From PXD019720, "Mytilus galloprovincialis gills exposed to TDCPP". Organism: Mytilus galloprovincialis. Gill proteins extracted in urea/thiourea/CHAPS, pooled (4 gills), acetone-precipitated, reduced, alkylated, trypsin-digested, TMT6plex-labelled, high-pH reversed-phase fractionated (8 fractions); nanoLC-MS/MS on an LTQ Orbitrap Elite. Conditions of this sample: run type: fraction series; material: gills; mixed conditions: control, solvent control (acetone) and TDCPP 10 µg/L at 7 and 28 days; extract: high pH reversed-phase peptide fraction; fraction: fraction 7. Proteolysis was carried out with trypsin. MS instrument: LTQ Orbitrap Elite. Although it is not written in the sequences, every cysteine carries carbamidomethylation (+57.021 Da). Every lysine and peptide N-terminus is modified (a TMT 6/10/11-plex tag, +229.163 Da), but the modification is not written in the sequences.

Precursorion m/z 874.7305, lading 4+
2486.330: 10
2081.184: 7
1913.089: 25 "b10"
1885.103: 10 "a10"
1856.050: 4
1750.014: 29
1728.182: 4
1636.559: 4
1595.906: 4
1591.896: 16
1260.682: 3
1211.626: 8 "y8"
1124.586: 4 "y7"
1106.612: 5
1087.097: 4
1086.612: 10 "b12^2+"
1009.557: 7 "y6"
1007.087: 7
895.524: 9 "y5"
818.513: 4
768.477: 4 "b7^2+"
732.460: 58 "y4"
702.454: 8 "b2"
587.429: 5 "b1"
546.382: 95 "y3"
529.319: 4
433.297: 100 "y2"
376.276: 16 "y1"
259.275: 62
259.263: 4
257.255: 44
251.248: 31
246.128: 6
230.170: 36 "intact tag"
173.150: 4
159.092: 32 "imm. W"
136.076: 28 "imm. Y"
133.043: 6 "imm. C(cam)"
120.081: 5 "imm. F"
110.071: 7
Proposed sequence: KDTFLKDVDYVCISDNYWLGK
Match probability: 99%
Formula: C150[13C]16H255N31[15N]4O44S | Theoretical neutral mass: 3494.8931 Da | Precursor mass error: -0.1 ppm | Matched intensity: 64% | Precursor neutral mass: 3494.893 Da